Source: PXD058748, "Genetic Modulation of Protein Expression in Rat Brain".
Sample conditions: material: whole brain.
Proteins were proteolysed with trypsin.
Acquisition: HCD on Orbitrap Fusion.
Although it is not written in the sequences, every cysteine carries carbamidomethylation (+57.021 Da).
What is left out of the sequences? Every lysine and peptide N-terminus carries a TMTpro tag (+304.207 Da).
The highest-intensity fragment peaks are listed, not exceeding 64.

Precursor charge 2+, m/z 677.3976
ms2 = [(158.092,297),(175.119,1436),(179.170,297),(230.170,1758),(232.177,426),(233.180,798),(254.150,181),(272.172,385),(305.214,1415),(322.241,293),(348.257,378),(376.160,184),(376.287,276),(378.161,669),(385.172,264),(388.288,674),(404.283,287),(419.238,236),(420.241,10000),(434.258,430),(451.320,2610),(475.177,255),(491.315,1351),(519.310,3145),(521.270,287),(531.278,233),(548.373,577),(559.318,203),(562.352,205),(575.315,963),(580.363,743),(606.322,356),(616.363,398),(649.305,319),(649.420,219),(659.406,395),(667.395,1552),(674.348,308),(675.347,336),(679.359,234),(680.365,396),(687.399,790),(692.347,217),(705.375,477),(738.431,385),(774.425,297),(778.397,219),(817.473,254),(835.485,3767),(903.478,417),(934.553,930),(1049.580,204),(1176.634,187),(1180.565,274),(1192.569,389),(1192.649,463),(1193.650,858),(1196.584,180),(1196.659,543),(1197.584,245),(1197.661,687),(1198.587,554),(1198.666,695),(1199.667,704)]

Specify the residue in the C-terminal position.
K, lysine.

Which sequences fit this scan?
DVPASEK
Estimated confidence: near certain, 99%
Other candidates: nothing close

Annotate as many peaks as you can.
tag ion = 305.214 | internal-PASE = 385.172 | b1 = 420.241 | y1 = 451.320 | a2 = 491.315 | b2 = 519.310 | y2-H2O = 562.352 | y2 = 580.363 | b3 = 616.363 | a4 = 659.406 | y3 = 667.395 | b4 = 687.399 | y4 = 738.431 | b5 = 774.425 | y5-H2O = 817.473 | y5 = 835.485 | b6 = 903.478 | y6 = 934.553

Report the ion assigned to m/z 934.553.
The ion y6 gives the peak at m/z 934.553; it corresponds to the last 6 residues (VPASEK), charge 1+.

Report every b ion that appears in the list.
b1, b2, b3, b4, b5 and b6.

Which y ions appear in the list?
y1, y2, y3, y4, y5 and y6.